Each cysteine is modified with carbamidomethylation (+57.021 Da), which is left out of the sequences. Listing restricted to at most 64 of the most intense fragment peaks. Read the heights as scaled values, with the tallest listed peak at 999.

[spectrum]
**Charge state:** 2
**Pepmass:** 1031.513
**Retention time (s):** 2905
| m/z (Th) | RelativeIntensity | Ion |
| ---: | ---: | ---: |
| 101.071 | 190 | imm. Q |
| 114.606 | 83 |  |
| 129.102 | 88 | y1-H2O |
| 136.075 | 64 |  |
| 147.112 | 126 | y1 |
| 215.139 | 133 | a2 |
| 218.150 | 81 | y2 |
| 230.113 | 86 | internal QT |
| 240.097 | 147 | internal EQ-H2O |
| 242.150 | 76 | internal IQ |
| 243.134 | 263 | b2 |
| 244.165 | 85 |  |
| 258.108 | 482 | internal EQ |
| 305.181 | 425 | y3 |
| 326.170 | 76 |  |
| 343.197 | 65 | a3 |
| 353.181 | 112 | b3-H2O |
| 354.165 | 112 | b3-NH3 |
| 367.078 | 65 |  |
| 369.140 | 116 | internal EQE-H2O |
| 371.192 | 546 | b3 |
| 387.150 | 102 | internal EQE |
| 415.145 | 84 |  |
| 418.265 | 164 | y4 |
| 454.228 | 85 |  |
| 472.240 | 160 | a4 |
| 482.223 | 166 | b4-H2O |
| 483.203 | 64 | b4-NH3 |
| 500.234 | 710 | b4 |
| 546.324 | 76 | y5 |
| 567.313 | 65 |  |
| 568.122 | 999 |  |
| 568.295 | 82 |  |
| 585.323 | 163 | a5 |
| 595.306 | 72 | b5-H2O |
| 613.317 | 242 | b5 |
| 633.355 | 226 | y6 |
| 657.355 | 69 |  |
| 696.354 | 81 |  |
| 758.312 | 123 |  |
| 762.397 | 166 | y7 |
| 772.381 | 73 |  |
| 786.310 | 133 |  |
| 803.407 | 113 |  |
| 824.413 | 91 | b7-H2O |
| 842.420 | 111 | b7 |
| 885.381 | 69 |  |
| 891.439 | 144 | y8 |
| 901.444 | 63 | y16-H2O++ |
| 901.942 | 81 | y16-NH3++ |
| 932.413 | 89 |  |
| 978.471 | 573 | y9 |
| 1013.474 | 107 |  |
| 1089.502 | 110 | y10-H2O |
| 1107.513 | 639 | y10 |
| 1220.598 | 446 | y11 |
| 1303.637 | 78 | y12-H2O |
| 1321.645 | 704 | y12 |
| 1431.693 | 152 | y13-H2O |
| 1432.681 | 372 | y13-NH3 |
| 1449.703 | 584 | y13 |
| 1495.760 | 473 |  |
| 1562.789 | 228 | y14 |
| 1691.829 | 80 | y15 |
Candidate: LEQEIQTLESEESQISAK
Conf.: very strong, 99%
Modifications: none
Calculated monoisotopic mass: 2061.0114 Da
Intensity explained: 76%
Bonds covered: 16 of 17
Species: Homo sapiens
Order taken from the database: L1-E2

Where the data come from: Source organism: Homo sapiens. Sample details: material: right atrium biopsy; clinical group: mitral valve regurgitation; fraction: 11. Digestion enzyme: trypsin. The instrument was Q Exactive, and the fragmentation method was HCD.